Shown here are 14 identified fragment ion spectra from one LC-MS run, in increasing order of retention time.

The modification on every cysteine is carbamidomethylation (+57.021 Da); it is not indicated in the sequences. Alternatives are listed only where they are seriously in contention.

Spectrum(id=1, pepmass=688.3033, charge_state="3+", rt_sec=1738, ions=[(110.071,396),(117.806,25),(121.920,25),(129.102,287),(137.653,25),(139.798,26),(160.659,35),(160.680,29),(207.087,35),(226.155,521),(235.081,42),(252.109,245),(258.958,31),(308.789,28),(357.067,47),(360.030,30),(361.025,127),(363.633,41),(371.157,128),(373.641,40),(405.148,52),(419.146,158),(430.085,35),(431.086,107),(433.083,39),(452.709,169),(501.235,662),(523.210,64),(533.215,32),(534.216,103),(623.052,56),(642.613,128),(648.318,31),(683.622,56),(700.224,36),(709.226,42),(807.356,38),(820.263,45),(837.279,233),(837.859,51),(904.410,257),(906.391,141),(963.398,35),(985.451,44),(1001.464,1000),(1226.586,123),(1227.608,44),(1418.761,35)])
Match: HNHCCQPKPPCCIQAR (probable)
Fragment ions: 110.071: Imm-H | 226.155: int(PK) | 235.081: b2-NH3+ | 252.109: b2+ | 371.157: b3-H2O+ | 419.146: b6++ | 452.709: y7++ | 501.235: y8++ | 523.210: b8-NH3++ | 642.613: y15+++ | 709.226: b5+ | 807.356: y6+ | 820.263: b6-NH3+ | 837.279: b6+ | 837.859: y13++ | 904.410: y7+ | 906.391: y14++ | 1001.464: y8+

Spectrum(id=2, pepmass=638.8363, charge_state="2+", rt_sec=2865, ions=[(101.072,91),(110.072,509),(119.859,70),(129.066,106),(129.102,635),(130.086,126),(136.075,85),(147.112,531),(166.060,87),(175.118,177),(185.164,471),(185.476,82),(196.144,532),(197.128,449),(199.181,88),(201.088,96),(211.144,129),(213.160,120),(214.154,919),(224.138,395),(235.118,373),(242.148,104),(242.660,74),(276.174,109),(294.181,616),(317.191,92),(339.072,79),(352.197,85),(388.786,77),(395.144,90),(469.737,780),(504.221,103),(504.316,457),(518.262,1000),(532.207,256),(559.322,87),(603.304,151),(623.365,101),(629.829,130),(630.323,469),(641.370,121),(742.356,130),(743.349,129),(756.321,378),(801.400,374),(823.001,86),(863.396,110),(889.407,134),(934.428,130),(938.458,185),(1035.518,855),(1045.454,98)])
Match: QLPHCHPLFK (confident)
Fragment ions: 101.072: a1+ | 110.072: Imm-H | 129.102: y1-H2O+ | 130.086: y1-NH3+ | 147.112: y1+ | 211.144: int(LP) | 214.154: a2+ | 224.138: b2-H2O+ | 235.118: int(PH) | 242.148: b2+ | 294.181: y2+ | 469.737: y7++ | 504.316: y4+ | 518.262: y8++ | 532.207: int(PHCH) | 629.829: p-H2O++ | 630.323: p-NH3++ | 641.370: y5+ | 756.321: b6-NH3+ | 801.400: y6+ | 938.458: y7+ | 1035.518: y8+

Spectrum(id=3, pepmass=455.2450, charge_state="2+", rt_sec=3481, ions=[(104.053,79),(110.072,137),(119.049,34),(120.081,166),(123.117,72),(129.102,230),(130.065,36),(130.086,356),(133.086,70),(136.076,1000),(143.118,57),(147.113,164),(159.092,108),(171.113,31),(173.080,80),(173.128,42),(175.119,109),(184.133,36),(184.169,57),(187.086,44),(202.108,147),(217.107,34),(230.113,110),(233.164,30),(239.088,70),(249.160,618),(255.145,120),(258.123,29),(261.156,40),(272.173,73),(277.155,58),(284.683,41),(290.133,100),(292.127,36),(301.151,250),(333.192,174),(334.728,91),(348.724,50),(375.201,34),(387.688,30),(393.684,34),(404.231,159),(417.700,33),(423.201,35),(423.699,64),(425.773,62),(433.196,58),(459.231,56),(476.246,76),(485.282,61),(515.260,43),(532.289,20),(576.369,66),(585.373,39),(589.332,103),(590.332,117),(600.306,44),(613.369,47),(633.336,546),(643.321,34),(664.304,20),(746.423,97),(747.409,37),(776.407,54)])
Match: YITQAWK (confident)
Fragment ions: 129.102: y1-H2O+ | 130.086: y1-NH3+ | 136.076: Imm-Y | 147.113: y1+ | 159.092: Imm-W | 230.113: int(TQ) | 249.160: a2+ | 258.123: int(AW) | 277.155: b2+ | 301.151: int(TQA) | 333.192: y2+ | 404.231: y3+ | 515.260: y4-NH3+ | 532.289: y4+ | 633.336: y5+ | 746.423: y6+

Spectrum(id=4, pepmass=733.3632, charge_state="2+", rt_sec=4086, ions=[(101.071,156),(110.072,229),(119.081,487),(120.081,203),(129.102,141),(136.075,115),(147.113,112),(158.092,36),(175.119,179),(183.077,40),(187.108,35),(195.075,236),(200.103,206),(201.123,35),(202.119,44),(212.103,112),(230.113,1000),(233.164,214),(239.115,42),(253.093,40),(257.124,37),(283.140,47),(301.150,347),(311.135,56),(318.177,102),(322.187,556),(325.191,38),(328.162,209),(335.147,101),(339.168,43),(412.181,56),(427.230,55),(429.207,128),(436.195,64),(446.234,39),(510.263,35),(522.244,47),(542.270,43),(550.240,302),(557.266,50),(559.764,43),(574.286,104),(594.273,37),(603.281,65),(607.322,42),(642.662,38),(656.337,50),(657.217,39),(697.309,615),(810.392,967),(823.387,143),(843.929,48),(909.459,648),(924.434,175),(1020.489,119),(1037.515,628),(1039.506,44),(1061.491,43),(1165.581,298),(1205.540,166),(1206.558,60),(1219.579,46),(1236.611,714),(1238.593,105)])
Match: TQAQQVLFNTCR (confident)
Fragment ions: 101.071: Imm-Q | 120.081: Imm-F | 158.092: y1-NH3+ | 175.119: y1+ | 200.103: int(QA) | 202.119: a2+ | 212.103: b2-H2O+ | 230.113: b2+ | 257.124: int(QQ) | 283.140: b3-H2O+ | 301.150: b3+ | 328.162: int(QAQ) | 335.147: y2+ | 412.181: b4-NH3+ | 427.230: int(AQQV) | 429.207: b4+ | 436.195: y3+ | 446.234: y7-H2O++ | 510.263: y8-H2O++ | 550.240: y4+ | 557.266: b5+ | 574.286: y9-H2O++ | 656.337: b6+ | 697.309: y5+ | 810.392: y6+ | 909.459: y7+ | 1020.489: y8-NH3+ | 1037.515: y8+ | 1165.581: y9+ | 1219.579: y10-NH3+ | 1236.611: y10+

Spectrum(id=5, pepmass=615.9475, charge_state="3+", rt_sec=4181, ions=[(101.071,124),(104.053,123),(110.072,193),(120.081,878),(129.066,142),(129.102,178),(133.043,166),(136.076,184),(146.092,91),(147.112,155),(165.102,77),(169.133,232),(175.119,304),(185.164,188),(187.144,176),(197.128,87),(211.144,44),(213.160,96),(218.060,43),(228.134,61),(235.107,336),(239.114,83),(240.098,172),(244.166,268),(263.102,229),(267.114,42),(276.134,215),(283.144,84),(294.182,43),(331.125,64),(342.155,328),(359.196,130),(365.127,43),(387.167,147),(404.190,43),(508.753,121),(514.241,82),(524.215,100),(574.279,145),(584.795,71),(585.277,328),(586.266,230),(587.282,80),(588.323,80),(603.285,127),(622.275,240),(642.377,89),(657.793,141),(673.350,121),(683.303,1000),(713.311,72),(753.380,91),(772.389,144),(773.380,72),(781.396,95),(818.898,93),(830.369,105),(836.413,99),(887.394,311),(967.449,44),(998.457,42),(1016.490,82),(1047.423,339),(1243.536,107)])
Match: QQFQAPVCGFPCNHR (confident)
Fragment ions: 101.071: a1+ | 110.072: Imm-H | 120.081: Imm-F | 133.043: Imm-C(cam) | 169.133: int(PV-CO) | 175.119: y1+ | 197.128: int(PV) | 218.060: int(CG) | 239.114: b2-H2O+ | 240.098: b2-NH3+ | 276.134: int(QF) | 342.155: y5++ | 365.127: int(CGF) | 387.167: b3-NH3+ | 404.190: b3+ | 514.241: b4-H2O+ | 524.215: y8++ | 585.277: b5-H2O+ | 586.266: b5-NH3+ | 603.285: b5+ | 622.275: y10++ | 657.793: y11++ | 683.303: y5+ | 713.311: y12-NH3++ | 781.396: b7-H2O+ | 830.369: y6+ | 887.394: y7+ | 998.457: b9-H2O+ | 1047.423: y8+ | 1243.536: y10+

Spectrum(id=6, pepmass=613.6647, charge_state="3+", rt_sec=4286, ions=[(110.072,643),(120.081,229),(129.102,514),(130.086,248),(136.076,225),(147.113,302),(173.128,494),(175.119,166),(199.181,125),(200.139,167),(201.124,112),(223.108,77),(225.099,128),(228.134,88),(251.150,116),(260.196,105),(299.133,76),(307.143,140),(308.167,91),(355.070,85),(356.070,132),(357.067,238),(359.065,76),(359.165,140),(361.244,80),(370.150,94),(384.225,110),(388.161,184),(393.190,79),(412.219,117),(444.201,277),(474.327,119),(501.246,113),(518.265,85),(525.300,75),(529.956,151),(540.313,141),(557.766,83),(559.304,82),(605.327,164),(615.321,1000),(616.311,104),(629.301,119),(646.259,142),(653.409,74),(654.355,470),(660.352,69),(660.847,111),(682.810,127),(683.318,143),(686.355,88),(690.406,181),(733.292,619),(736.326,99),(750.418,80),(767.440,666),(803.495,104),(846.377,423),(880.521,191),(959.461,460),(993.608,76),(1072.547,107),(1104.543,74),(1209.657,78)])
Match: NLKPSNIILISSDHCK (confident)
Fragment ions: 110.072: Imm-H | 129.102: y1-H2O+ | 130.086: y1-NH3+ | 147.113: y1+ | 173.128: int(IS-CO) | 200.139: a2+ | 201.124: int(IS) | 228.134: b2+ | 299.133: int(PSN) | 307.143: y2+ | 384.225: b7++ | 412.219: int(PSNI) | 444.201: y3+ | 525.300: int(PSNII) | 540.313: b5+ | 646.259: y5+ | 654.355: b6+ | 733.292: y6+ | 750.418: b7-NH3+ | 767.440: b7+ | 846.377: y7+ | 880.521: b8+ | 959.461: y8+ | 993.608: b9+ | 1072.547: y9+

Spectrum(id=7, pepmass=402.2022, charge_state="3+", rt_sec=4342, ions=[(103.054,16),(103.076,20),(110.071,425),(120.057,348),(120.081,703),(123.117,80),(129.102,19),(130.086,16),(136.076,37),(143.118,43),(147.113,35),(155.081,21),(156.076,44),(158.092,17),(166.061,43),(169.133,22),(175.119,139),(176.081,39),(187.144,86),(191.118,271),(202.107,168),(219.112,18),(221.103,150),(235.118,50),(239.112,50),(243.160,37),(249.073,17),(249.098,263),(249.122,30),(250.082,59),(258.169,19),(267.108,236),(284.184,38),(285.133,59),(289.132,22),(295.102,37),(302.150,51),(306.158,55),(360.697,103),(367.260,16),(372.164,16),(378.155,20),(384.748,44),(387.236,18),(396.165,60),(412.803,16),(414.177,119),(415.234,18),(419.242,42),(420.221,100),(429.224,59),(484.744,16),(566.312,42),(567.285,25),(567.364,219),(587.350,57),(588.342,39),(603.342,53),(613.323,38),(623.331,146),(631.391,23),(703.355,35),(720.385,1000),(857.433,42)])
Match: AFEHPGFIMR (confident)
Fragment ions: 110.071: Imm-H | 120.081: Imm-F | 155.081: int(PG) | 158.092: y1-NH3+ | 175.119: y1+ | 191.118: a2+ | 219.112: b2+ | 235.118: int(HP) | 239.112: int(EH-CO) | 249.098: int(EH-H2O) | 267.108: int(EH) | 289.132: y2-NH3+ | 302.150: int(PGF) | 306.158: y2+ | 360.697: y6++ | 396.165: int(FEH-H2O) | 414.177: int(FEH) | 415.234: int(PGFI) | 419.242: y3+ | 429.224: y7++ | 484.744: y8-H2O++ | 566.312: y4+ | 567.285: y9++ | 623.331: y5+ | 703.355: y6-NH3+ | 720.385: y6+ | 857.433: y7+

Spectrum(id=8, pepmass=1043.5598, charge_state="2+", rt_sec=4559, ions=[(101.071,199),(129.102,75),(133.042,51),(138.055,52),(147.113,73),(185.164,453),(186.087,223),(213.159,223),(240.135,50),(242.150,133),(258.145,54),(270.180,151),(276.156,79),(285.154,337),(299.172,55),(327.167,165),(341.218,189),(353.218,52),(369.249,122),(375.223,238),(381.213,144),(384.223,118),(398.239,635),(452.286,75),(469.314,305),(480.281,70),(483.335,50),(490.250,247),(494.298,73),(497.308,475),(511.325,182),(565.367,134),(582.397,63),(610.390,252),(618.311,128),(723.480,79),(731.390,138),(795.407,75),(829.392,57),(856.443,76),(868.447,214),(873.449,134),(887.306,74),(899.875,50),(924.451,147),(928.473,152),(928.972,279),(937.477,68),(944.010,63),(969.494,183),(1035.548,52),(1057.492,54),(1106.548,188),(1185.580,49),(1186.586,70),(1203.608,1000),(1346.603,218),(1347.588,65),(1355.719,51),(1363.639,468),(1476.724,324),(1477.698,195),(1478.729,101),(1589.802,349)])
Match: VIQGVLLCPHTHLQDVEK (confident)
Fragment ions: 101.071: Imm-Q | 129.102: y1-H2O+ | 133.042: Imm-C(cam) | 147.113: y1+ | 185.164: a2+ | 186.087: int(QG) | 213.159: b2+ | 242.150: int(IQ) | 258.145: y2-H2O+ | 270.180: int(GVL) | 276.156: y2+ | 285.154: int(QGV) | 299.172: int(IQG) | 341.218: b3+ | 375.223: y3+ | 381.213: b4-NH3+ | 398.239: b4+ | 469.314: a5+ | 480.281: b5-NH3+ | 490.250: y4+ | 497.308: b5+ | 582.397: a6+ | 610.390: b6+ | 618.311: y5+ | 723.480: b7+ | 731.390: y6+ | 795.407: y13++ | 856.443: b15++ | 868.447: y7+ | 873.449: y15++ | 928.473: y16-H2O++ | 928.972: y16-NH3++ | 937.477: y16++ | 969.494: y8+ | 1106.548: y9+ | 1186.586: y10-NH3+ | 1203.608: y10+ | 1346.603: y11-NH3+ | 1355.719: b12+ | 1363.639: y11+ | 1476.724: y12+ | 1589.802: y13+

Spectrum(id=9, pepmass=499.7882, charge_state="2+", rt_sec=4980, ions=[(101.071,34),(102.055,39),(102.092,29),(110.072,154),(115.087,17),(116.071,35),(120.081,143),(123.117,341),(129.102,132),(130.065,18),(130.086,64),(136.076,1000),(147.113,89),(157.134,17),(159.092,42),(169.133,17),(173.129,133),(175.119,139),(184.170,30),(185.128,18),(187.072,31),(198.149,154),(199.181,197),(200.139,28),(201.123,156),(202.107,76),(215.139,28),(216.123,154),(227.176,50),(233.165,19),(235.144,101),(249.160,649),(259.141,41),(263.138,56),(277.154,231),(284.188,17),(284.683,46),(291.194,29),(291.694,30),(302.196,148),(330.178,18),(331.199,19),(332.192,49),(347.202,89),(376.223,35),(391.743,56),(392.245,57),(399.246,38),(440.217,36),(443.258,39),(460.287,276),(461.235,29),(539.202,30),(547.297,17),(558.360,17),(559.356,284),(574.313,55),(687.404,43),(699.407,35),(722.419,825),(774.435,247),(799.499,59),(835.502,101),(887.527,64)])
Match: YLYVLATR (confident)
Fragment ions: 136.076: Imm-Y | 157.134: int(LA-CO) | 175.119: y1+ | 185.128: int(LA) | 235.144: int(YV-CO) | 249.160: a2+ | 259.141: b2-H2O+ | 263.138: int(YV) | 277.154: b2+ | 330.178: y3-NH3+ | 347.202: y3+ | 376.223: int(LYV) | 440.217: b3+ | 443.258: y4-NH3+ | 460.287: y4+ | 559.356: y5+ | 722.419: y6+ | 835.502: y7+

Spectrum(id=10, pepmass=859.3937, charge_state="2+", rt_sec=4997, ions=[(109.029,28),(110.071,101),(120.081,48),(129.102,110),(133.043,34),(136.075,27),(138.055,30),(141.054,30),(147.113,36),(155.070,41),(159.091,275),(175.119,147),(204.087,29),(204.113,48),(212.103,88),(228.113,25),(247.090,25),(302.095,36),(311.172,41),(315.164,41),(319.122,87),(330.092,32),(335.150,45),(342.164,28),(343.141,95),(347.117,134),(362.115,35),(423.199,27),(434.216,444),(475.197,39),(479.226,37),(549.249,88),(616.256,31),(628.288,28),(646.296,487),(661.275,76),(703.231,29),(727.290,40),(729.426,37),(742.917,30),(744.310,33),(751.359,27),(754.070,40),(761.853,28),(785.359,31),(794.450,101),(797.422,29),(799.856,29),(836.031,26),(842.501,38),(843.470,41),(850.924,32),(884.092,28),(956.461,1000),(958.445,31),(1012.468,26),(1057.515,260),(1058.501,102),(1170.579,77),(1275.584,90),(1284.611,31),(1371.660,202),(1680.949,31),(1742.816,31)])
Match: WCSNLTPNVPN[Deamidated]VCR (confident)
Fragment ions: 133.043: Imm-C(cam) | 159.091: Imm-W | 175.119: y1+ | 212.103: int(PN) | 311.172: int(PNV) | 315.164: int(SNL) | 319.122: a2+ | 335.150: y2+ | 347.117: b2+ | 362.115: int(CSN) | 434.216: y3+ | 475.197: int(CSNL) | 549.249: y4+ | 646.296: y5+ | 661.275: b5+ | 744.310: b6-H2O+ | 956.461: y8+ | 1057.515: y9+ | 1170.579: y10+ | 1371.660: y12+

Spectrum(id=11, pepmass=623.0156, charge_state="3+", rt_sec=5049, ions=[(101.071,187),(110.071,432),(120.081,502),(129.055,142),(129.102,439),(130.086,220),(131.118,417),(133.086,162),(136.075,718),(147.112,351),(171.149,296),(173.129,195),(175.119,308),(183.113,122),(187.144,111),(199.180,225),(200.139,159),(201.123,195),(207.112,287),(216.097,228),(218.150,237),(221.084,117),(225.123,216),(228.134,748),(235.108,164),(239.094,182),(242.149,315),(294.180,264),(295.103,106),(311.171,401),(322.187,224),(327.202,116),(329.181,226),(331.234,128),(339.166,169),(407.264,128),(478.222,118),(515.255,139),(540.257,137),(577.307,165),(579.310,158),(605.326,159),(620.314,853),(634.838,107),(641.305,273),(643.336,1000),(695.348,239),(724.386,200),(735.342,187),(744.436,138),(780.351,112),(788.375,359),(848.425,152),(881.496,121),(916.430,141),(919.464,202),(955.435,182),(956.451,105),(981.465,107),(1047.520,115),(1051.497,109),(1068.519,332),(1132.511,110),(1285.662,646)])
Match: IQGGILPGSYHYLHIAK (probable)
Fragment ions: 101.071: Imm-Q | 110.071: Imm-H | 129.102: y1-H2O+ | 130.086: y1-NH3+ | 136.075: Imm-Y | 147.112: y1+ | 200.139: y2-H2O+ | 201.123: y2-NH3+ | 218.150: y2+ | 225.123: b2-NH3+ | 228.134: int(GGI) | 242.149: b2+ | 322.187: int(HIA) | 331.234: y3+ | 339.166: b4-NH3+ | 643.336: y11++ | 744.436: y6+ | 881.496: y7+ | 1285.662: y11+

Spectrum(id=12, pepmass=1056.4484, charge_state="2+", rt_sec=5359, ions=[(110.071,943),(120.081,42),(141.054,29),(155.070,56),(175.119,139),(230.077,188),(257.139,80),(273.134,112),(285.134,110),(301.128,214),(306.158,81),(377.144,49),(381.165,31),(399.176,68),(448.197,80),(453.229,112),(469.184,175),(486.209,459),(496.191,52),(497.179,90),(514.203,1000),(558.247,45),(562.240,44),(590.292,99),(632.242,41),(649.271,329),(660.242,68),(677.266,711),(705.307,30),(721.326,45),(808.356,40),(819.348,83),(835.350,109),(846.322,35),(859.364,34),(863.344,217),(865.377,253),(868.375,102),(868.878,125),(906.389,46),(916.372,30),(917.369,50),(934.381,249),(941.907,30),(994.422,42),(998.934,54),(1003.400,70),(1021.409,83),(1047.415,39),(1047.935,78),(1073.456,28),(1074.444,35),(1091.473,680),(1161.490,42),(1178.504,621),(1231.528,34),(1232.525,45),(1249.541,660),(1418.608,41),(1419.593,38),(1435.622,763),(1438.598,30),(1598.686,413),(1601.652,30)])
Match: DNFHYWASPEGSMHFMR (confident)
Fragment ions: 110.071: Imm-H | 120.081: Imm-F | 175.119: y1+ | 230.077: b2+ | 257.139: int(FH-CO) | 273.134: int(HY-CO) | 285.134: int(FH) | 301.128: int(HY) | 306.158: y2+ | 377.144: b3+ | 399.176: int(NFH) | 448.197: int(FHY) | 453.229: y3+ | 486.209: a4+ | 496.191: b4-H2O+ | 497.179: b4-NH3+ | 514.203: b4+ | 558.247: int(HYWA) | 562.240: int(NFHY) | 649.271: a5+ | 660.242: b5-NH3+ | 677.266: b5+ | 721.326: y5+ | 808.356: y6+ | 835.350: a6+ | 846.322: b6-NH3+ | 859.364: y14-H2O++ | 863.344: b6+ | 865.377: y7+ | 868.375: y14++ | 868.878: y14++ isotope | 906.389: a7+ | 916.372: b7-H2O+ | 934.381: b7+ | 941.907: y15++ | 994.422: y8+ | 998.934: y16++ | 1003.400: b8-H2O+ | 1021.409: b8+ | 1047.935: p-NH3++ | 1073.456: y9-H2O+ | 1074.444: y9-NH3+ | 1091.473: y9+ | 1178.504: y10+ | 1231.528: y11-H2O+ | 1232.525: y11-NH3+ | 1249.541: y11+ | 1435.622: y12+ | 1598.686: y13+

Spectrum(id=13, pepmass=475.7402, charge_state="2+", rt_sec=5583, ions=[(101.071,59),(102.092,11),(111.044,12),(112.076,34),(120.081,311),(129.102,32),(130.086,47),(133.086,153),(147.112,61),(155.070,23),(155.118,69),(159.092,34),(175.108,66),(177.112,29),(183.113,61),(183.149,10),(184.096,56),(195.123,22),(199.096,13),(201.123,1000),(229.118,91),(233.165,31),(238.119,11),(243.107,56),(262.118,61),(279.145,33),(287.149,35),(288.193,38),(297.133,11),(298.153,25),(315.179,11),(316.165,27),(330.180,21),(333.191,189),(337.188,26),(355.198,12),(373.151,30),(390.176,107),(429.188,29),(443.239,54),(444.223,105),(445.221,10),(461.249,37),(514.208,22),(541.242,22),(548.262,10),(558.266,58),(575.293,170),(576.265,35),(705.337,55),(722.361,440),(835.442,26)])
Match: N[Deamidated]LFNQWK (confident)
Fragment ions: 101.071: Imm-Q | 120.081: Imm-F | 129.102: y1-H2O+ | 130.086: y1-NH3+ | 147.112: y1+ | 159.092: Imm-W | 201.123: a2+ | 229.118: b2+ | 243.107: int(NQ) | 262.118: int(FN) | 315.179: y2-H2O+ | 316.165: y2-NH3+ | 333.191: y2+ | 390.176: int(FNQ) | 429.188: int(NQW) | 443.239: y3-H2O+ | 444.223: y3-NH3+ | 461.249: y3+ | 558.266: y4-NH3+ | 575.293: y4+ | 705.337: y5-NH3+ | 722.361: y5+ | 835.442: y6+

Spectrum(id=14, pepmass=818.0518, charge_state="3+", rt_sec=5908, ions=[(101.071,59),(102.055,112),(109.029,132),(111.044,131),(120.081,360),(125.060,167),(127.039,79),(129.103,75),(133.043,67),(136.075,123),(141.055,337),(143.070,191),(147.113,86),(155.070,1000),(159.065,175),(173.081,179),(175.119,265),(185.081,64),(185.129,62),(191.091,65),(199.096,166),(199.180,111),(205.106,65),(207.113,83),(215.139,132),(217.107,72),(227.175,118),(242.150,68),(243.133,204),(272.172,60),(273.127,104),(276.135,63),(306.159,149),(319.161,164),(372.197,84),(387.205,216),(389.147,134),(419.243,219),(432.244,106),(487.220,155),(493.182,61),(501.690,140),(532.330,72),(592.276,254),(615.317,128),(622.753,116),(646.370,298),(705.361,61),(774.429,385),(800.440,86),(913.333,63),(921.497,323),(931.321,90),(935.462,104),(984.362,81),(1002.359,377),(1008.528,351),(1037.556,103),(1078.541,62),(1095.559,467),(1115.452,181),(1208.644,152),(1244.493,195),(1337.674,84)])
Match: EFHNCQDALELSSFQNIIMR (confident)
Fragment ions: 101.071: Imm-Q | 102.055: a1+ | 120.081: Imm-F | 133.043: Imm-C(cam) | 175.119: y1+ | 185.129: int(AL) | 199.180: int(II-CO) | 215.139: int(LE-CO) | 227.175: int(II) | 243.133: int(LE) | 276.135: int(FQ) | 306.159: y2+ | 419.243: y3+ | 501.690: b8++ | 532.330: y4+ | 622.753: b10++ | 646.370: y5+ | 774.429: y6+ | 921.497: y7+ | 984.362: b8-H2O+ | 1008.528: y8+ | 1078.541: y9-NH3+ | 1095.559: y9+ | 1115.452: b9+ | 1208.644: y10+ | 1244.493: b10+ | 1337.674: y11+

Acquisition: The sample was obtained from Homo sapiens. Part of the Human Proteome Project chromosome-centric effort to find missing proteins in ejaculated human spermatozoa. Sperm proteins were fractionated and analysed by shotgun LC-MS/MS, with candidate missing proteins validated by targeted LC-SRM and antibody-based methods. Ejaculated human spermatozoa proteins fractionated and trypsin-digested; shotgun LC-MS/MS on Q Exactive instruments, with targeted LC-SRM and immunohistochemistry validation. Sample conditions: material: ejaculated spermatozoa. The proteins were cleaved with trypsin. Fragmentation used: HCD.